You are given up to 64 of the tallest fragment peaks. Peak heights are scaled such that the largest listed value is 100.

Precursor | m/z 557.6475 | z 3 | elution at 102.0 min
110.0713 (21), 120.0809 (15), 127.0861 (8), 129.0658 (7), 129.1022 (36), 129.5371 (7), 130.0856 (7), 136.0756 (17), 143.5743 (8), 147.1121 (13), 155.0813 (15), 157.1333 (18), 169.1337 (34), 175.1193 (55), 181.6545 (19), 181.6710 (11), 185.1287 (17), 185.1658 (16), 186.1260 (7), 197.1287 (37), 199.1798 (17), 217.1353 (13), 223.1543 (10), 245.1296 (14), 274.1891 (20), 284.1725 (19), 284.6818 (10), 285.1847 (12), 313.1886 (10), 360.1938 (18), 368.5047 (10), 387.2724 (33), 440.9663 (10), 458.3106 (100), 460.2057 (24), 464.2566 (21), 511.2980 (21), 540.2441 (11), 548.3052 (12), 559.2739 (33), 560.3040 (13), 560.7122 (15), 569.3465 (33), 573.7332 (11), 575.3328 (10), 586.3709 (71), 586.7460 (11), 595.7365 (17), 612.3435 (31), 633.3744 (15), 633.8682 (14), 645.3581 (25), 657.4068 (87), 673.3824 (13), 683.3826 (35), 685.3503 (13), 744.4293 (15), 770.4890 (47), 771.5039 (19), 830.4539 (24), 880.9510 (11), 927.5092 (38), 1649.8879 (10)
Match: VPVYTIAPFATGGLHK
Assignment confidence: almost certain, 99%
Mods: none | Molecular formula: C80H123N19O20 | Precursor mass error: +0.9 ppm | Intensity explained: 33% | Bonds covered: 10 of 15 | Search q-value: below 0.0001 | Taxon: Mycobacterium tuberculosis | Observed mass: 1669.921 Da
Labelled peaks: immonium H (110.0713); immonium F (120.0809); y1-H2O (129.1022); y1-NH3 (130.0856); immonium Y (136.0756); y1 (147.1121); a2 (169.1337); b2 (197.1287); y2 (284.1725); int(PVY) (360.1938); y9++ (464.2566); y5 (511.2980); b5 (560.3040); y6 (612.3435); int(PVYTIA) (645.3581); b6 (673.3824); y7 (683.3826); b7 (744.4293); y8 (830.4539); y9 (927.5092)

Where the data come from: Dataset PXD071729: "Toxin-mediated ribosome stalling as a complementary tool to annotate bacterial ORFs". Source organism: Mycobacterium tuberculosis H37Rv. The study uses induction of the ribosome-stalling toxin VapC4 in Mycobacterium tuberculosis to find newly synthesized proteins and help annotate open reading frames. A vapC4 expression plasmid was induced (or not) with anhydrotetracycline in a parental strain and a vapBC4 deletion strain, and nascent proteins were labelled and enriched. Peptides were produced with trypsin as the protease. Acquired on Orbitrap Eclipse.